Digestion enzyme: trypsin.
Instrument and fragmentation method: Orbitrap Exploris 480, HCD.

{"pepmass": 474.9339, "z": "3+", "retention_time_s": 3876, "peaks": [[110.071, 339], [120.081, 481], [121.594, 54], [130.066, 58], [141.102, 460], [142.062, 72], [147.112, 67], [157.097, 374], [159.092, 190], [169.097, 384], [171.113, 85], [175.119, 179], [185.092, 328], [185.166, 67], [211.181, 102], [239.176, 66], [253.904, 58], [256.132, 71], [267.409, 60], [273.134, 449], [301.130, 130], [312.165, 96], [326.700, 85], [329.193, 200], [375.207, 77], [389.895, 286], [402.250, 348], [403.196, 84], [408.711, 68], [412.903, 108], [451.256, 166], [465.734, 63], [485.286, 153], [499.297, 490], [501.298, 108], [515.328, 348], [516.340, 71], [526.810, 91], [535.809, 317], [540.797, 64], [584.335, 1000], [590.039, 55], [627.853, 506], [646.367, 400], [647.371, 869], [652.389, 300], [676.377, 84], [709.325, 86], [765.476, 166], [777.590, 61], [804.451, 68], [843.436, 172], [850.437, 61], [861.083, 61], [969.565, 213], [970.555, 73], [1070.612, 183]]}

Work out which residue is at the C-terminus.
Arginine, R.

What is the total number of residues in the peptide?
14 residues.

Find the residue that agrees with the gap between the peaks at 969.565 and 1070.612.
The gap is 101.047, which matches threonine (T), residue mass 101.048.

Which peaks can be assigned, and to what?
y(1) +R 175.119, y(4) +GGL 402.250, y(5) +L 515.328, y(6) +H 652.389, y(6)++ 326.700, y(7) +L 765.476, y(9) +GF 969.565, y(9)++ 485.286, y(10) +T 1070.612, y(10)++ 535.809, y(11)++ +P 584.335, y(11)+++ 389.895, y(12)++ +S 627.853, y(13)++ +P 676.377, y(13)+++ 451.256, b(2) +AP 169.097, b(3) +S 256.132, y(10)-H2O++ 526.810, a(2) 141.102, internal-PS-CO 157.097, internal-LG 171.113, internal-PS 185.092, internal-PTGF 403.196, imm(H) 110.071, imm(F) 120.081

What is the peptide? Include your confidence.
APSPTGFLHLGGLR
Probability: 99%